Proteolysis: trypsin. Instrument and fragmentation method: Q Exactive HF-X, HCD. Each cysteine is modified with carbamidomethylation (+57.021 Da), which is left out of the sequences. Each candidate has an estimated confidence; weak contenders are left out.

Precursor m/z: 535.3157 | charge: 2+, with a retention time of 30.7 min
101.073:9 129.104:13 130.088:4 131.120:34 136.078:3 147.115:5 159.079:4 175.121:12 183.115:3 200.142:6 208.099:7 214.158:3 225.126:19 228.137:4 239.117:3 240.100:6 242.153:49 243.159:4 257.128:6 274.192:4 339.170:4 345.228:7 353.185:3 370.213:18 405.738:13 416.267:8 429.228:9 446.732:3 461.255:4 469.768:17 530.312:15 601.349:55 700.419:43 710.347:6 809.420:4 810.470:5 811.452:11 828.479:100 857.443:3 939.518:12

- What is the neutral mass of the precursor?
  1068.617 Da = 2 × (m/z − 1.00728).

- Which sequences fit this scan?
  #1 LQQVANAAVR: 99%

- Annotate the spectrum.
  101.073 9 immonium Q
129.104 13 none
130.088 4 none
131.120 34 none
136.078 3 none
147.115 5 none
159.079 4 none
175.121 12 y(1)
183.115 3 none
200.142 6 int(QV-CO)
208.099 7 none
214.158 3 a(2)
225.126 19 b(2)-NH3
228.137 4 int(QV)
239.117 3 none
240.100 6 none
242.153 49 b(2)
243.159 4 none
257.128 6 int(QQ)
274.192 4 y(2)
339.170 4 none
345.228 7 y(3)
353.185 3 b(3)-NH3
370.213 18 b(3)
405.738 13 none
416.267 8 y(4)
429.228 9 none
446.732 3 none
461.255 4 none
469.768 17 none
530.312 15 y(5)
601.349 55 y(6)
700.419 43 y(7)
710.347 6 none
809.420 4 none
810.470 5 none
811.452 11 y(8)-NH3
828.479 100 y(8)
857.443 3 none
939.518 12 y(9)-NH3

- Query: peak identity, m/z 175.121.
  The peak at m/z 175.121 belongs to y(1), i.e. the last residue (R), charge 1+.

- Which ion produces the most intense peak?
  The peak at m/z 828.479 is y(8): the last 8 residues (QVANAAVR), charge 1+.

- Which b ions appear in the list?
  b2 and b3.

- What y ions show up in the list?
  y1, y2, y3, y4, y5, y6, y7 and y8.